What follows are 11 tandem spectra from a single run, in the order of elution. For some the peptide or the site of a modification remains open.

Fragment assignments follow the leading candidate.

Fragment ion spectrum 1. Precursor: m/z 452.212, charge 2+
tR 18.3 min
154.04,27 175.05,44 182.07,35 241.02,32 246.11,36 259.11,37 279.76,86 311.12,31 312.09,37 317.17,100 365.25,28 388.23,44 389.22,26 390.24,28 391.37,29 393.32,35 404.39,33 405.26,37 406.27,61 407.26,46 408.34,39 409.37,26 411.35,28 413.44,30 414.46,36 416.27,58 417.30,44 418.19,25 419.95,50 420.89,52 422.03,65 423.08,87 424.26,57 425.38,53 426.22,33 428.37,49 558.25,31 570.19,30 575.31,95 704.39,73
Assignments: none made
Possible sequences: no reliable match

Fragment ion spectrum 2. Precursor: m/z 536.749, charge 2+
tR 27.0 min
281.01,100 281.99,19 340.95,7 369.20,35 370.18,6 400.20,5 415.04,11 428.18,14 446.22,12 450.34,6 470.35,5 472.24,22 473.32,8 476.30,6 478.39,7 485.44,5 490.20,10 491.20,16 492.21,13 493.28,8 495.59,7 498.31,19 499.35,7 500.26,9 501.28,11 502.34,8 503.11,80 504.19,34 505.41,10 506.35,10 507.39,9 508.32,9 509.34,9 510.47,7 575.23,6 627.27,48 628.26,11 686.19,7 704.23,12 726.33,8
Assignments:
| m/z | ion |
|---|---|
| 369.20 | y3 |
| 498.31 | y4 |
| 627.27 | y5 |
| 726.33 | y6 |
| 446.22 | b5 |
| 575.23 | b6 |
| 704.23 | b7 |
| 428.18 | b5-H2O |
| 686.19 | b7-H2O |
| 370.18 | y3 M+1 |
| 499.35 | y4 M+1 |
| 628.26 | y5 M+1 |
Possible sequences: {"SGDSVEEPPR": "strong, 95%"}
Chemical formula: C43H69N13O19 | Protein: Splicing factor TSR1 (TCDM_01758, V5B896) | Residues: 6-15

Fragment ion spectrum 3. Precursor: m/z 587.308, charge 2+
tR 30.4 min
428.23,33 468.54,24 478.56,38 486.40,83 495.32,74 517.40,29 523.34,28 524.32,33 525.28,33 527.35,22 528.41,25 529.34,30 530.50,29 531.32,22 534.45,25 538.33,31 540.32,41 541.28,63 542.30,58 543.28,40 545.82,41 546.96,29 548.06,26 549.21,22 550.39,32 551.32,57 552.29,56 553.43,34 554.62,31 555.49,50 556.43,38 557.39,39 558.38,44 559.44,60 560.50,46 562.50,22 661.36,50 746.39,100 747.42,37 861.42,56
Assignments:
| m/z | ion |
|---|---|
| 746.39 | y7 |
| 861.42 | y8 |
| 495.32 | y9 2+ |
| 428.23 | b4 |
| 747.42 | y7 M+1 |
Possible sequences: {"LAQDPTSSNLK": "strong, 85%"}
Chemical formula: C49H84N14O19 | Protein: Uncharacterized protein (TCDM_08797, V5BBG5) | Residues: 156-166

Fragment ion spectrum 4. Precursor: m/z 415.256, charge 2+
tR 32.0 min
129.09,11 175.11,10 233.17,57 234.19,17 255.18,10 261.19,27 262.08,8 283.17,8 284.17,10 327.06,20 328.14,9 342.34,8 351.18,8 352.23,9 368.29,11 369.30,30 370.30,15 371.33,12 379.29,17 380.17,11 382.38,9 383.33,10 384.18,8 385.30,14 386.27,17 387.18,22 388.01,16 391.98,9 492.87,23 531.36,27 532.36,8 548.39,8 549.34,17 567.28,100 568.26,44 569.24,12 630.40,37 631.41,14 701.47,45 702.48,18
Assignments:
| m/z | ion |
|---|---|
| 175.11 | y1 |
| 531.36 | y4 |
| 630.40 | y5 |
| 701.47 | y6 |
| 532.36 | y4 M+1 |
| 631.41 | y5 M+1 |
| 702.48 | y6 M+1 |
Possible sequences: {"KAVGIWR": "moderate, 70%"}

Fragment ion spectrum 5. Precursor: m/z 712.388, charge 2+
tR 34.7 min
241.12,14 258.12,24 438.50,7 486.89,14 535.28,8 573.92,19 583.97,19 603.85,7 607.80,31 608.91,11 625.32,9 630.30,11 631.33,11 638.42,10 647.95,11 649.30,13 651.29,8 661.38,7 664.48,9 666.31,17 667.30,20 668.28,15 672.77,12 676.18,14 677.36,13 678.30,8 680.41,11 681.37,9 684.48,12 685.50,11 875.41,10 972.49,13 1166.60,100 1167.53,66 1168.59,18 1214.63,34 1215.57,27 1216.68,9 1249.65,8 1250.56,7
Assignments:
| m/z | ion |
|---|---|
| 875.41 | y7 |
| 438.50 | y7 2+ |
| 972.49 | y8 |
| 486.89 | y8 2+ |
| 535.28 | y9 2+ |
| 1166.60 | y10 |
| 583.97 | y10 2+ |
| 258.12 | b2 |
| 1249.65 | b11 |
| 625.32 | b11 2+ |
| 241.12 | b2-NH3 |
| 1167.53 | y10 M+1 |
| 1250.56 | b11 M+1 |
Possible sequences: {"TRPPPPPTLYER": "very strong, 98%"}
Chemical formula: C65H102N18O18

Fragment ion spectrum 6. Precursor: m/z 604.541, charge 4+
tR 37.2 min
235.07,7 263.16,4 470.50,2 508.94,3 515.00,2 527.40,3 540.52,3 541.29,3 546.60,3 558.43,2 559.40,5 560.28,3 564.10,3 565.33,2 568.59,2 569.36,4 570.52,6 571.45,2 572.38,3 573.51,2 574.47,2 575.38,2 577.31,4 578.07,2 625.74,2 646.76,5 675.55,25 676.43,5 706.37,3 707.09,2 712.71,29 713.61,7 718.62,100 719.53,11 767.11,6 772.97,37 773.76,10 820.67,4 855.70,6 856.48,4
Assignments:
| m/z | ion |
|---|---|
| 718.62 | y19 3+ |
| 772.97 | y20 3+ |
| 263.16 | b2 |
| 706.37 | b6 |
| 235.07 | a2 |
| 712.71 | y19-H2O 3+ or y19-NH3 3+ |
Possible sequences: {"VYESNLADLNKTQGDDDAYRK": "strong, 85%"}
Chemical formula: C102H159N29O39

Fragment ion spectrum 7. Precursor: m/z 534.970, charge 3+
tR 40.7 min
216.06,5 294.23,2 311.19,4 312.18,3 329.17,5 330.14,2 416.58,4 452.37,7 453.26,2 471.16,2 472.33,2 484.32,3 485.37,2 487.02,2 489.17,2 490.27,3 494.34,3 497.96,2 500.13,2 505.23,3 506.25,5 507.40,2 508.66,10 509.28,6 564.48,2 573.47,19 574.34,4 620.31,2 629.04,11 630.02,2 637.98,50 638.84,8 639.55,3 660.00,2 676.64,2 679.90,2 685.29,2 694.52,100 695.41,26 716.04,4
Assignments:
| m/z | ion |
|---|---|
| 452.37 | y8 2+ |
| 508.66 | y9 2+ |
| 573.47 | y10 2+ |
| 637.98 | y11 2+ |
| 694.52 | y12 2+ |
| 216.06 | b2 |
| 329.17 | b3 |
| 484.32 | b9 2+ |
| 629.04 | y11-H2O 2+ |
| 311.19 | b3-H2O |
Possible sequences: {"SKLEEIAPVTGFRR": "strong, 95%"}
Chemical formula: C71H119N21O21 | Protein: Splicing factor TSR1 (TCDM_01758, V5B896) | Residues: 153-166

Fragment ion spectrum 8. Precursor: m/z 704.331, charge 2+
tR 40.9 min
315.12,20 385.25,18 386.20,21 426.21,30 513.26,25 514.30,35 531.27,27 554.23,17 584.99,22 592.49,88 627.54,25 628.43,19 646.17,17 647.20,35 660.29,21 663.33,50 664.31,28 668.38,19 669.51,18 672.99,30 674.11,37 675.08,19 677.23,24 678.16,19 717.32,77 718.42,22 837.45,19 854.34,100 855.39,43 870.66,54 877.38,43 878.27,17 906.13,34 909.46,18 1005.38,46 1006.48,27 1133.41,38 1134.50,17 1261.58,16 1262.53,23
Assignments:
| m/z | ion |
|---|---|
| 531.27 | y4 |
| 717.32 | y5 |
| 854.34 | y6 |
| 584.99 | y8 2+ |
| 426.21 | b3 |
| 554.23 | b4 |
| 877.38 | b6 |
| 1005.38 | b7 |
| 1133.41 | b8 |
| 1261.58 | b9 |
| 385.25 | y3-H2O |
| 386.20 | y3-NH3 |
| 513.26 | y4-H2O |
| 837.45 | y6-NH3 |
| 718.42 | y5 M+1 |
| 855.39 | y6 M+1 |
| 878.27 | b6 M+1 |
| 1006.48 | b7 M+1 |
| 1134.50 | b8 M+1 |
Possible sequences: {"[Gln->pyro-Glu]-QQWQHWQQQK": "very strong, 99%"}
Chemical formula: C64H86N20O17 | Protein: Uncharacterized protein (TCDM_04906, V5BF96) | Residues: 539-548

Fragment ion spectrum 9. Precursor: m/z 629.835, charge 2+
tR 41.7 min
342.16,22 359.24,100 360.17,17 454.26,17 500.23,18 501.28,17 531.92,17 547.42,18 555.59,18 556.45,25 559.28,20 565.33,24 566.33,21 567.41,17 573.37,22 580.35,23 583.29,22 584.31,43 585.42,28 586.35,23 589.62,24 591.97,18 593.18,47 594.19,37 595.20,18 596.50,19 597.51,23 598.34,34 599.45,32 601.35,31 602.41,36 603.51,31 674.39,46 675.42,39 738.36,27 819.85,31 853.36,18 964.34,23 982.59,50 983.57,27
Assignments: none made
Possible sequences: unidentified

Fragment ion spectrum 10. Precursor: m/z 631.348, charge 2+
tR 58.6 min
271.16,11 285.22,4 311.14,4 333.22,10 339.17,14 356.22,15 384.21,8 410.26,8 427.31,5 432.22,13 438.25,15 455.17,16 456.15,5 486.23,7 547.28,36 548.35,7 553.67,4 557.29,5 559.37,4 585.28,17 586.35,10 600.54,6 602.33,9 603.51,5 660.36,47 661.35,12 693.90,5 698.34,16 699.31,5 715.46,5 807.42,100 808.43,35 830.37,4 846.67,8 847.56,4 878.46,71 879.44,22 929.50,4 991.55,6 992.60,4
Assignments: none made
Possible sequences: not identified

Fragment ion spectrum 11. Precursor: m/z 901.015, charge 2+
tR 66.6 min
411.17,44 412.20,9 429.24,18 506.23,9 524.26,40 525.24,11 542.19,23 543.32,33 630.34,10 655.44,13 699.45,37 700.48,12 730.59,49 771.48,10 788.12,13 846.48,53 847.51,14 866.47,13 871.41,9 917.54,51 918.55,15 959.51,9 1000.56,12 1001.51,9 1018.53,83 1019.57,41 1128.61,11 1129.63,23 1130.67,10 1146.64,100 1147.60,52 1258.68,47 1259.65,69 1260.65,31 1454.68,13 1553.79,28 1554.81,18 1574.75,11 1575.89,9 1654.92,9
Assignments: none made
Possible sequences: unknown

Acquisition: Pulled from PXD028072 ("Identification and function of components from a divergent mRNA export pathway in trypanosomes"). Species sampled: Trypanosoma cruzi Dm28c. Affinity-purified proteins were run into 4–12% NuPAGE gel, silver-stained, excised and digested in-gel with trypsin; peptides were analysed by nano LC-MS/MS on C18 with an Orbitrap (data-dependent CID). Recorded for this sample: strain: Dm28c; treatment: pull-down bait TcSub2. Protein cleavage by trypsin. The peptides were measured on LTQ Orbitrap XL ETD. MS2 resolution: low (0.5 m/z tolerance).